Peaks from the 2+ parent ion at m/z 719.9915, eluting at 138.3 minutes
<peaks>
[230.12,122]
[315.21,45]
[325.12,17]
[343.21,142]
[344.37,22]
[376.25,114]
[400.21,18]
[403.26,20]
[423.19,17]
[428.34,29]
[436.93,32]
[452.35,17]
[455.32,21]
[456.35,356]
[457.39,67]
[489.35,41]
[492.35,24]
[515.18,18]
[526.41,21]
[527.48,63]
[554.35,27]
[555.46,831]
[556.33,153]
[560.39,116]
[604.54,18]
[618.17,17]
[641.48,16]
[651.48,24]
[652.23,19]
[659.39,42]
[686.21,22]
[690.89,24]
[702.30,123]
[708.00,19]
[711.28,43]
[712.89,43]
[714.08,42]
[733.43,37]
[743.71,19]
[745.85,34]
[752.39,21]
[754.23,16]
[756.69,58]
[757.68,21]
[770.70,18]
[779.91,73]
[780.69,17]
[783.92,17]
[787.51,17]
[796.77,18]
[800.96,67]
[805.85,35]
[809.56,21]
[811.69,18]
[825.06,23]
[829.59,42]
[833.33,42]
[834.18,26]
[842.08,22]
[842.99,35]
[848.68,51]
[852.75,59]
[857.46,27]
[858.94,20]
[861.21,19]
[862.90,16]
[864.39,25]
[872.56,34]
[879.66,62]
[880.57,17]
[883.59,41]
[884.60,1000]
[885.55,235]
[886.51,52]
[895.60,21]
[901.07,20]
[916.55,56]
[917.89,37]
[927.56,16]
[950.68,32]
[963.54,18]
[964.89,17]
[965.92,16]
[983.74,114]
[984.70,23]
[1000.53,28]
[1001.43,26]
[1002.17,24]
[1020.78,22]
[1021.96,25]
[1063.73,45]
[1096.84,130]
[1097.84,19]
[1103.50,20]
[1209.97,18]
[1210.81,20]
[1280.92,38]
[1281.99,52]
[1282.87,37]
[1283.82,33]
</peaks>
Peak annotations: a1 at 315.21 | b1 at 343.21 | y1 at 376.25 | a2 at 428.34 | b2 at 456.35 | b2 iso1 at 457.39 | y2 at 489.35 | y7²⁺ at 492.35 | a3 at 527.48 | b3 at 555.46 | b3 iso1 at 556.33 | y3 at 560.39 | y4 at 659.39 | b6 at 879.66 | b6 iso1 at 880.57 | y6 at 884.60 | y6 iso1 at 885.55 | b7 at 950.68 | y7 at 983.74 | y7 iso1 at 984.70 | b8 at 1063.73 | y8 at 1096.84 | y8 iso1 at 1097.84
Sequences that fit:
  (+229.16)-LLVPQVAIK(+229.16): very high
PTMs: a TMT 6/10/11-plex tag on the N-terminus and a TMT 6/10/11-plex tag on K9 | Chemical formula: C63[13C]8H125N13[15N]2O15 | Mass error: -0.3 ppm | Cleavages seen: 7 of 8 | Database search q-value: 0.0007 | Source protein: Transmembrane protein 200A (TMEM200A, Q86VY9) | Residues: 443-451 | Neutral mass: 1437.968 Da

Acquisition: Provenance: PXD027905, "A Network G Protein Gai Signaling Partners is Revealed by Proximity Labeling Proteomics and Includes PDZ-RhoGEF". The sample analysed here came from Homo sapiens. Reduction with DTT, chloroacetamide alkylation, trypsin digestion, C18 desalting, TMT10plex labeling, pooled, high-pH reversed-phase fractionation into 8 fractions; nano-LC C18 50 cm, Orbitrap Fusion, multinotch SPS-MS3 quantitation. Peptides were produced with trypsin as the protease. Instrument = Orbitrap Fusion; fragmentation = CID. Low-resolution MS/MS; allow 0.5 m/z on fragment masses.